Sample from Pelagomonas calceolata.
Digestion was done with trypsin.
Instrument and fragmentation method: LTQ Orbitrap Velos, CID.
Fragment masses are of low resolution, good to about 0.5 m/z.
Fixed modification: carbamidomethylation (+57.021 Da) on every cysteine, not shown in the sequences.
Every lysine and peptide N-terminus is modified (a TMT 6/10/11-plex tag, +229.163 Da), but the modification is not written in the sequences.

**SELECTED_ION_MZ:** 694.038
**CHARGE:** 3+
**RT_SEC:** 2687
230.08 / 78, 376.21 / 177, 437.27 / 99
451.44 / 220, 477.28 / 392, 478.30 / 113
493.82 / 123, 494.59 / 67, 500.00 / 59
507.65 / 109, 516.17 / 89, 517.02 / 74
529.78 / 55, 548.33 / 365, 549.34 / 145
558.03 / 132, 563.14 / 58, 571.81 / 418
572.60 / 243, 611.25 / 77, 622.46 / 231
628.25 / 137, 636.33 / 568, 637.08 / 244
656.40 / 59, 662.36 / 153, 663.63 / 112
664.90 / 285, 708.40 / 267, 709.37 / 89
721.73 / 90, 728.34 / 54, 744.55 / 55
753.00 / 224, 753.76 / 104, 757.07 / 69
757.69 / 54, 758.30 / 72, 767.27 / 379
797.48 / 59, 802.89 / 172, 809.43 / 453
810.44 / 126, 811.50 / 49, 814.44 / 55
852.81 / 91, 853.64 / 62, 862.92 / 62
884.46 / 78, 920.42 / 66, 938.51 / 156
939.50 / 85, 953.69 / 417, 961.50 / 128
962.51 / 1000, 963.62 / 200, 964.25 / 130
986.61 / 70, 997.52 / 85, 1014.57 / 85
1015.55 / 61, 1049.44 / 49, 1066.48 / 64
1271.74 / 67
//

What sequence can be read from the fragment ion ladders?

With a charge of 3+, the precursor at m/z 694.038 amounts to 2079.092 Da as a neutral molecule.

y ions read from the C-terminal end; the starting point is water plus a proton (19.018):
y1 376.21: +357.19 = K(+229.16)
y2 477.28: +101.07 = T
y3 548.33: +71.05 = A
y4 708.40: +160.07 = C(+57.02)
y5 809.43: +101.03 = T
y6 938.51: +129.08 = E
y7 1066.48: +127.97 = Q
Subtract the last y ion from the whole peptide (MH+): 1013.62 = a gap that this step does not resolve

b series | from N-terminus | start H+ (1.007):
b? 628.25: +627.24 = a gap that this step does not resolve
b? 814.44: +186.19 = W
b? 1014.57: +200.13 = a gap that fits A + E, or L/I + S, or T + V (order open)
b? 1271.74: +257.17 = a gap that fits A + W, or C(+57.02) + P, or E + Q, or R + T (order open)

Together the steps give [627.24 Da]W[200.13 Da]QETCATK, with each open stretch written as its mass.

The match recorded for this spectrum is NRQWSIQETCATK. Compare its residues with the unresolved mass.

The gap of 627.24 is (+229.16)-NRQ, calculated 627.366.
The gap of 200.13 is SI, calculated 200.116.
The whole peptide comes to 2079.094 Da, against 2079.092 measured.

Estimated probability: 99%
Identified fragments:
y1: 376.21
y2: 477.28
y3: 548.33
y4: 708.40
y5: 809.43
y6: 938.51
y7: 1066.48
b3: 628.25
b4: 814.44
b5^2+: 451.44
b6: 1014.57
b6^2+: 507.65
b7^2+: 571.81
b8: 1271.74
b8^2+: 636.33
b10^2+: 767.27
b11^2+: 802.89
b12^2+: 852.81
y6-18: 920.42
y7-17: 1049.44
b3-17: 611.25
b4-17: 797.48
b5-17: 884.46
b6-17: 997.52
y2 isotope: 478.30
y3 isotope: 549.34
y4 isotope: 709.37
y5 isotope: 810.44
y6 isotope: 939.50
b6 isotope: 1015.55